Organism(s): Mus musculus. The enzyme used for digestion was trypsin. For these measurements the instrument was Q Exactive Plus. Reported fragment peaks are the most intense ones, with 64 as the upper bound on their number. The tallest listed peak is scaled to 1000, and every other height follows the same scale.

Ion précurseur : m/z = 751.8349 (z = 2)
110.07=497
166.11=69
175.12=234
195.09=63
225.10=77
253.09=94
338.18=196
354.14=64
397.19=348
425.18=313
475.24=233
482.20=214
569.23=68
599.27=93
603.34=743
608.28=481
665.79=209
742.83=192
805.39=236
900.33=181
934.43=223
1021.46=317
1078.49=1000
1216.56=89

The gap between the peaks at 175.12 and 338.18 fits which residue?
Measured gap 163.06 versus residue mass 163.06: a match to tyrosine (Y).

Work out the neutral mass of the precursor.
1501.655 Da = 2 × (m/z − 1.00728).

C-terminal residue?
R = arginine.

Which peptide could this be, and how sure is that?
  ATDHGSESDKHYR [99%]

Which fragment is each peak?
110.07 (imm. H), 175.12 (y(1)), 195.09 (internal-HG), 225.10 (internal-DH-CO), 253.09 (internal-DH), 338.18 (y(2)), 354.14 (internal-TDH), 425.18 (b(4)), 475.24 (y(3)), 482.20 (b(5)), 569.23 (b(6)), 599.27 (y(10)-H2O 2+), 603.34 (y(4)), 608.28 (y(10) 2+), 665.79 (y(11) 2+), 742.83 (precursor-H2O 2+), 805.39 (y(6)), 900.33 (b(9)), 934.43 (y(7)), 1021.46 (y(8)), 1078.49 (y(9))

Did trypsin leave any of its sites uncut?
1, namely after K10.